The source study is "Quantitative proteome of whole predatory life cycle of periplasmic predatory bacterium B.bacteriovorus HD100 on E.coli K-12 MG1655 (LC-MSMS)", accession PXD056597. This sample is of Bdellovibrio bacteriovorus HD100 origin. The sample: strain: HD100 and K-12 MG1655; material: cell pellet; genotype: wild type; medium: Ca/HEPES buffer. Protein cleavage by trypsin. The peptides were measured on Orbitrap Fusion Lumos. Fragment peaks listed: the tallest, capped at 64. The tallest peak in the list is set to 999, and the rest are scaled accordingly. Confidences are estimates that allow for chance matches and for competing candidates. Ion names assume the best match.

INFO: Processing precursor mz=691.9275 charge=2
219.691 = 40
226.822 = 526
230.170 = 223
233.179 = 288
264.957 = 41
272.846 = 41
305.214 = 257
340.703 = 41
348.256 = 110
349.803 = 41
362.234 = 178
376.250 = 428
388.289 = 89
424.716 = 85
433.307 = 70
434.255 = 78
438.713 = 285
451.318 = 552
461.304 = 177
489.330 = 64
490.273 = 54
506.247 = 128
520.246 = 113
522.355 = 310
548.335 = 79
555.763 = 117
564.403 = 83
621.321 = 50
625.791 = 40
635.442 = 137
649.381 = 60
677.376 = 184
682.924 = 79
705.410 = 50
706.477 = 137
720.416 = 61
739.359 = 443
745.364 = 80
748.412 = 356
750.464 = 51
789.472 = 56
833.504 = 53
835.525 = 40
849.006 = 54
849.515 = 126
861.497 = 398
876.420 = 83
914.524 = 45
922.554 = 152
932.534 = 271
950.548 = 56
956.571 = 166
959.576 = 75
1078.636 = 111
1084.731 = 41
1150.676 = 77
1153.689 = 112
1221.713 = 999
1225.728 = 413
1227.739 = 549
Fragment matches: 451.32 is y1, 522.36 is y2, 635.44 is y3, 706.48 is y4, 835.53 is y5, 922.55 is y6, 362.23 is b1, 461.30 is b2, 548.34 is b3, 677.38 is b4, 748.41 is b5, 861.50 is b6, 932.53 is b7, 914.52 is b7-H2O, 433.31 is a2, 649.38 is a4, 720.42 is a5, 833.50 is a6, 682.92 is parent-H2O++, 305.21 is intact tag
Proposed sequence: (+304.21)-GVSEALAK(+304.21)
Conf.: 99%
Theoretical neutral mass: 1381.8426 Da; Share of listed intensity explained: 36%; Backbone bonds with an ion: 7 of 7; Order not shown by the fragments: none